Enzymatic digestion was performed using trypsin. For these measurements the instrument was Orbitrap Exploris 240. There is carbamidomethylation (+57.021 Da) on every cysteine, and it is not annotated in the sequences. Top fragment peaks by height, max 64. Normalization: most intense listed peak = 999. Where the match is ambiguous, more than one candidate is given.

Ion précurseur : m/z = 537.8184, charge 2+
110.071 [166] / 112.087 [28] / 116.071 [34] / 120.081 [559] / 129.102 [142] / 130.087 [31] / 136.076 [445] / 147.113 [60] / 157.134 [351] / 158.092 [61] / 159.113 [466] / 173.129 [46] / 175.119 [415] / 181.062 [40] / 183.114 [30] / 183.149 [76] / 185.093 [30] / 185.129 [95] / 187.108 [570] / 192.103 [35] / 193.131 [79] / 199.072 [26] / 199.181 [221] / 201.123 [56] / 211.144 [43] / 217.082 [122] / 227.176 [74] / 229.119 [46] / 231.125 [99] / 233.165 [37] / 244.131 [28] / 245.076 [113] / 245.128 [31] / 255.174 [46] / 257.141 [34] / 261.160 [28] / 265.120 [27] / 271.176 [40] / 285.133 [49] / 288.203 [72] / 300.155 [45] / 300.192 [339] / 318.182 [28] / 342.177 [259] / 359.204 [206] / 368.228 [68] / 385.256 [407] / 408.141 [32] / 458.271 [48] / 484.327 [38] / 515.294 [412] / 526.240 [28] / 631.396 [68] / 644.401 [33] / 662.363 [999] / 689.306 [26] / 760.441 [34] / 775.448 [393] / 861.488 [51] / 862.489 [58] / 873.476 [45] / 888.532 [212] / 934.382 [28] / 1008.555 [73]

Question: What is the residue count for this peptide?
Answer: 10 residues.

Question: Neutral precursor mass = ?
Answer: Result 1073.622 Da; calc: (m/z − 1.00728) × 2.

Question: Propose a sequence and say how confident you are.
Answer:
1) SVLIFGVPSR (prob. 0.99)

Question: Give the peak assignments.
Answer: y1 +R = 175.119, y3 +PS = 359.204, y4 +V = 458.271, y5 +G = 515.294, y6 +F = 662.363, y7 +I = 775.448, y8 +L = 888.532, b2 +SV = 187.108, b3 +L = 300.192, y1-NH3 = 158.092, y2-NH3 = 245.128, y3-NH3 = 342.177, a2 = 159.113, int PS = 185.093, int LI-CO = 199.181, int LI = 227.176, int IF-CO = 233.165, int IF = 261.160, int IFG = 318.182, immonium R-NH3 = 112.087, immonium F = 120.081
Probably co-isolated: ALDEYYDKHFTEFVPLR (4+), giving b2 = 185.129, y2 = 288.203, b3 = 300.155, y3 = 385.256, y4 = 484.327, y5 = 631.396, y6 = 760.441, y7 = 861.488, y8 = 1008.555